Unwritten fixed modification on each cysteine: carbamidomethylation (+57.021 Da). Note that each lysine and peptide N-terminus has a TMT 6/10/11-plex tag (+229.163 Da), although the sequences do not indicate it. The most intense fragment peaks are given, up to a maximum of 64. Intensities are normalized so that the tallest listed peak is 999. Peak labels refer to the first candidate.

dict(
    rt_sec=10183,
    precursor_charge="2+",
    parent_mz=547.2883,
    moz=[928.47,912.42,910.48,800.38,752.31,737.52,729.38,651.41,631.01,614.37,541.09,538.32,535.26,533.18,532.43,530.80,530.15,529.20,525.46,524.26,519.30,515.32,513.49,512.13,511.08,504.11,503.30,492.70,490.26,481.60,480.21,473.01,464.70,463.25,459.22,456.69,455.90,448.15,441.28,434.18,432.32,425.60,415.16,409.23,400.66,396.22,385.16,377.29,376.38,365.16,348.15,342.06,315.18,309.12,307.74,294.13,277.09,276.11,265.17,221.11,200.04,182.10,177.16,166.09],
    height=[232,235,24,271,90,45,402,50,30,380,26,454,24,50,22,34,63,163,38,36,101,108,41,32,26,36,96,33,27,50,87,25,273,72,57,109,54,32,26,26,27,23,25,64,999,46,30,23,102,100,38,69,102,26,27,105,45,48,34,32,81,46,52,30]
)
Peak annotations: 538.32 precursor-H2O^2+ | 729.38 b5 | 614.37 b4 | 800.38 b6 | 928.47 b7 | 515.32 b3 | 294.13 y2 | 365.16 y3 | 480.21 y4 | 463.25 y4-NH3 | 276.11 y2-H2O | 348.15 y3-NH3 | 166.09 y1 | 910.48 b7-H2O
Rank 1: GDIVDAQF 0.99
Modifications: only the fixed ones; Theoretical neutral mass: 1092.5654 Da; Mass error: -3.1 ppm; Bond coverage: 5 of 7; Measured neutral mass: 1092.562 Da; Order not shown by the fragments: G1-I3

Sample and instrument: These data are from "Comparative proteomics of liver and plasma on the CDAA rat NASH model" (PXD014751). Sample: Rattus norvegicus. Digest: trypsin. Note that the data were acquired on Orbitrap Fusion Lumos with CID fragmentation. Fragment m/z values are accurate only to about 0.5.